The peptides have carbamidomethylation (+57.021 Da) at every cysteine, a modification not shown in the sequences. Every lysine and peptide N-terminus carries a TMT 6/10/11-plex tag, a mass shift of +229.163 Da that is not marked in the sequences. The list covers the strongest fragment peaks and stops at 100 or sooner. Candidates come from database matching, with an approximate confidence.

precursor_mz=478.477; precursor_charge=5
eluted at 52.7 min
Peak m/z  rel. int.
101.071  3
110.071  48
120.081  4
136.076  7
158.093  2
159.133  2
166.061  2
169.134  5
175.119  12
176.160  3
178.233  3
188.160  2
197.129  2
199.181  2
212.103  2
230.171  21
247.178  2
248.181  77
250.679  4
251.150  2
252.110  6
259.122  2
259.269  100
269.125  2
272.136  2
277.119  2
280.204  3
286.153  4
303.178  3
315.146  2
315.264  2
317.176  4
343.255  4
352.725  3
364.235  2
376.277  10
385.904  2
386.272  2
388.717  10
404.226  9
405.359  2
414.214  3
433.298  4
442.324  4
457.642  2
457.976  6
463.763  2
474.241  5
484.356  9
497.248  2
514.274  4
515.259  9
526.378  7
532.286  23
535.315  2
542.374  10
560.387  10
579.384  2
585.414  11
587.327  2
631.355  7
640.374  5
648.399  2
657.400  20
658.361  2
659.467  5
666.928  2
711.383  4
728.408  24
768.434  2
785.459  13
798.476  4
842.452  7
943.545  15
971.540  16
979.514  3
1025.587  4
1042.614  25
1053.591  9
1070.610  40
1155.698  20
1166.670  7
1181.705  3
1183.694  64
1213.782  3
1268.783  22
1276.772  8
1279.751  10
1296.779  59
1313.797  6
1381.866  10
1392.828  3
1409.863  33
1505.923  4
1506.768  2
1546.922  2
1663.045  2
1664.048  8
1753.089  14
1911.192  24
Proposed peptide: RR[Deamidated]NQWVIIIHNPVQTQR
Reliability: 40%
Other candidates: R[Deamidated]RNQWVIIIHNPVQTQR - 30%; RRN[Deamidated]QWVIIIHNPVQTQR - 30%
Too few site-determining ions to place the modification firmly.
Protein: Uncharacterized protein YjdH (yjdH, O31649)
Precursor neutral mass: 2387.349 Da
Interpreted peaks under the best match:
1183.694,b7
1296.779,b8
110.071,immonium H
1070.610,b6
1409.863,b9
1042.614,a6
728.408,y6
532.286,y4
1268.783,a8
230.171,whole tag
1155.698,a7
657.400,b3
971.540,b5
943.545,a5
785.459,b4
175.119,y1
1279.751,b8-NH3
1381.866,a9
1053.591,b6-NH3
404.226,y3
515.259,y4-NH3
1166.670,b7-NH3
631.355,y5
842.452,y7
252.110,internal-HN
640.374,b3-NH3
169.134,internal-PV-CO
514.274,y4-H2O
711.383,y6-NH3
286.153,y2-NH3
979.514,y8
1392.828,b9-NH3
414.214,internal-QWV
101.071,immonium Q
303.178,y2
364.235,internal-IIH
251.150,internal-IH
158.093,y1-NH3
212.103,internal-NP
386.272,b1
768.434,b4-NH3
1546.922,b10
315.146,internal-QW
197.129,internal-PV
272.136,internal-R[Deamidated]N

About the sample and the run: This one is from Bacillus subtilis PY79. Sample details: strain: PY79; material: mature spores; extract: high pH reversed-phase peptide fraction; fraction: 8. The enzyme used for digestion was trypsin. Source instrument: Orbitrap Fusion.